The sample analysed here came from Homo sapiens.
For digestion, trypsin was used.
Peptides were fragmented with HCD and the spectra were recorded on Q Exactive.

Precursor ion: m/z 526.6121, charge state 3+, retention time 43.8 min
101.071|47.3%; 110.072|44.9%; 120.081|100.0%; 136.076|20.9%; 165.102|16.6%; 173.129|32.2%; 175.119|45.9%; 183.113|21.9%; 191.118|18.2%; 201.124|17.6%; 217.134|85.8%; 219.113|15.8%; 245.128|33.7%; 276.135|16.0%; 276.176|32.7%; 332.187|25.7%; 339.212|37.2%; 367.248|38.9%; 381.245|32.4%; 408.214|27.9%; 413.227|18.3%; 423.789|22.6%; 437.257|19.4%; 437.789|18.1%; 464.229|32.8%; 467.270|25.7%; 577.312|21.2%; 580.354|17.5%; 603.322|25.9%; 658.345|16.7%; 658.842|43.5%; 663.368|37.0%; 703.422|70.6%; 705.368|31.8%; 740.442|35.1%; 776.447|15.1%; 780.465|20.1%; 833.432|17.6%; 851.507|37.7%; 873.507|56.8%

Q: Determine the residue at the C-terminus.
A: R, that is, arginine.

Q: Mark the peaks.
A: y1 +R at 175.119; y3 +TH at 413.227; y5 +HL at 663.368; y5++ at 332.187; y6 +L at 776.447; y7 +P at 873.507; y7++ at 437.257; y11++ at 603.322; b2 +PF at 245.128; y12-H2O++ at 658.345; y12-NH3++ at 658.842; a2 at 217.134; int. FQ at 276.135; immonium Q at 101.071; immonium H at 110.072; immonium F at 120.081

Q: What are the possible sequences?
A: PFQSGSTPLHLTHR 99%